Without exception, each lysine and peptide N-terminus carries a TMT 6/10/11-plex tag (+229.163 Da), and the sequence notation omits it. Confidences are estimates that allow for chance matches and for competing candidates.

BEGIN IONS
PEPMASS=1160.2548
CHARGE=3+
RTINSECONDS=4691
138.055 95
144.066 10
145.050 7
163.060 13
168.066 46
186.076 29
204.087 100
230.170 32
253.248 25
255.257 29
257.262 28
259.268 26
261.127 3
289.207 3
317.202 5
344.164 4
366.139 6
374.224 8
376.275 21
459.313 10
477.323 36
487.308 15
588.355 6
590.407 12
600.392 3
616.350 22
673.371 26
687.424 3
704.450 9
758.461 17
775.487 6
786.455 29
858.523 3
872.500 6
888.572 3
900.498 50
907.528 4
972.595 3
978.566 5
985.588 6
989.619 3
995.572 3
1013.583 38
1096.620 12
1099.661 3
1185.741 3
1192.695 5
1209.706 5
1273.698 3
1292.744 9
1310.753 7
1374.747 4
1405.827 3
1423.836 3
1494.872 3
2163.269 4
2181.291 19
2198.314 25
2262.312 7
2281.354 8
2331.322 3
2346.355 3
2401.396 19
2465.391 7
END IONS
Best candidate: SGLEGLNLM[Oxidation]LTLAN[Glycan:HexNAc2Hex5]ITK
How sure: 0.90
Next best: none in contention
Elemental formula: C140[13C]8H254N24[15N]2O65S | Calculated monoisotopic mass: 3477.7299 Da | Mass error: +3.6 ppm | Share of listed intensity explained: 74% | Bonds covered: 15 of 16 | Protein: p54 protein (p54, O49927) | Species: Pisum sativum | Residues the ladder does not order: M9-L10
Assignments:
y1	376.275
y2	477.323
y3	590.407
y4	704.450
y5	775.487
y6	888.572
y7	989.619
b1	317.202
b2	374.224
b3	487.308
b4	616.350
b5	673.371
b6	786.455
b7	900.498
b8	1013.583
b10	1273.698
b11	1374.747
y4-NH3	687.424
y5-NH3	758.461
y7-NH3	972.595
y9-CH4SO	1185.741
b8-H2O	995.572
b9-CH4SO	1096.620
b10-CH4SO	1209.706
b11-CH4SO	1310.753
b12-CH4SO	1423.836
b13-CH4SO	1494.872
a1	289.207
a3	459.313
a4	588.355
a7	872.500
a8	985.588
HexNAc fragment	138.055
HexNAc fragment	144.066
HexNAc-2H2O	168.066
HexNAc-H2O	186.076
HexNAc	204.087
HexHexNAc	366.139
Y0	2262.312
Y1	2465.391
internal-LM[Oxidation]	261.127
cleaved tag	230.170

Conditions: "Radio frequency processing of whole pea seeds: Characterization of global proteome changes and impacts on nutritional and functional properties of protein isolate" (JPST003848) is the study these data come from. Sample: Lathyrus oleraceus subsp. oleraceus. Yellow pea seeds were treated with radio frequency processing and the protein isolate was analysed by TMT-labelled global proteomics. Runs are fractions of two TMT plexes; the mixed conditions are labelled within each run. Digestion protease: trypsin. The instrument in this experiment was Q Exactive.